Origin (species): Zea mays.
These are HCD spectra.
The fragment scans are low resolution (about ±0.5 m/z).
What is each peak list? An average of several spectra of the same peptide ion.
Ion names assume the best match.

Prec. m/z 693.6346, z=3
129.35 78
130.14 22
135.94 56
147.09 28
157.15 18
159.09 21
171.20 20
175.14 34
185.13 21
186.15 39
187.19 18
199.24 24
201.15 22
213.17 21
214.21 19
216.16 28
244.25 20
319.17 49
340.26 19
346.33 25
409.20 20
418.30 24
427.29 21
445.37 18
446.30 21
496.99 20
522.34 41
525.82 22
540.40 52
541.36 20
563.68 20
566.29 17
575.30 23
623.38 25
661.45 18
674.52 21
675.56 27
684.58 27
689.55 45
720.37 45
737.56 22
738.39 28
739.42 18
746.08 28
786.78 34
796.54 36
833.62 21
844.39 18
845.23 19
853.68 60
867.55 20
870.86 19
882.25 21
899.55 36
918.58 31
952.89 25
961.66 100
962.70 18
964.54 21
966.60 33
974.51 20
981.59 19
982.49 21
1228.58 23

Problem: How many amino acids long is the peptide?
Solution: A total of 18 residues.

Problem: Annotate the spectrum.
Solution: y(1) = 147.09, y(4) = 522.34, y(5) = 623.38, y(7) = 867.55, y(8) = 982.49, y(10) = 1228.58, y(15)^2 = 870.86, b(3) = 340.26, b(5) = 540.40, b(6)^2 = 319.17, b(9) = 966.60, y(6) or b(7) = 738.39, b(5) iso1 = 541.36

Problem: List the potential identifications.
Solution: HDSLSPTLDMDEDTM[Oxidation]VEK - 0.98